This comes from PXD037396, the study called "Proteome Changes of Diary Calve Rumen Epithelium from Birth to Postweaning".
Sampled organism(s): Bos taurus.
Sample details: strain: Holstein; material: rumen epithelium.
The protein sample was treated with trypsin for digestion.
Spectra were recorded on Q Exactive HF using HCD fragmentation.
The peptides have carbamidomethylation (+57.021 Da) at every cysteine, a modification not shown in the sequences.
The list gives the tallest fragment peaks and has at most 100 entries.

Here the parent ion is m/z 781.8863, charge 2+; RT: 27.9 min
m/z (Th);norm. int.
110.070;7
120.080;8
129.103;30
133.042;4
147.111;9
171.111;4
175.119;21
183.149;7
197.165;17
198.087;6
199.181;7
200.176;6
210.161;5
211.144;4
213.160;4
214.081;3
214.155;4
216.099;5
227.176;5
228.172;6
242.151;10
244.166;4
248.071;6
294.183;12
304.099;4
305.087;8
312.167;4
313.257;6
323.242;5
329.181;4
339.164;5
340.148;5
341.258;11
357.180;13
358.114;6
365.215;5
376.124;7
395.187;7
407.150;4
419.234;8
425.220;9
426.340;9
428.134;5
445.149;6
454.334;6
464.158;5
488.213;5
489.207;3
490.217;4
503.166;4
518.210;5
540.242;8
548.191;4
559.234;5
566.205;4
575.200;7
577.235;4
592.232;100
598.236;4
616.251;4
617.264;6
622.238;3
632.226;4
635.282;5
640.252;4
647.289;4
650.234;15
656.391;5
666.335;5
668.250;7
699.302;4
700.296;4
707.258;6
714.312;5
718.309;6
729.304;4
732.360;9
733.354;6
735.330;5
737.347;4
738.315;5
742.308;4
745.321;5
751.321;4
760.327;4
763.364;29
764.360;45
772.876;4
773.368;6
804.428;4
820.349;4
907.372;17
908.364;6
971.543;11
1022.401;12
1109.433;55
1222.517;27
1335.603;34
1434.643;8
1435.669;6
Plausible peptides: {"KVLISDSLDPCCR": "99%"}
Mods: only the fixed ones
Elemental formula: C64H111N19O22S2
Mass error: -0.8 ppm
Explained intensity: 44%
Backbone bonds with an ion: 10 of 12
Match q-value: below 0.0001
Protein match: D-3-phosphoglycerate dehydrogenase (PHGDH, Q5EAD2)
Position in protein: 8-20
Organism: Bos taurus
Measured neutral mass: 1561.758 Da
Assigned peaks: 175.12 y1 | 592.23 y4 | 707.26 y5 | 820.35 y6 | 907.37 y7 | 1022.40 y8 | 1109.43 y9 | 1222.52 y10 | 1335.60 y11 | 1434.64 y12 | 228.17 b2 | 341.26 b3 | 454.33 b4 | 656.39 b6 | 971.54 b9 | 575.20 y4-NH3 | 210.16 b2-H2O | 211.14 b2-NH3 | 323.24 b3-H2O | 200.18 a2 | 313.26 a3 | 426.34 a4 | 772.88 p-H2O++ | 773.37 p-NH3++ | 199.18 LI-CO internal | 213.16 VL internal | 227.18 LI internal | 133.04 Imm-C(cam)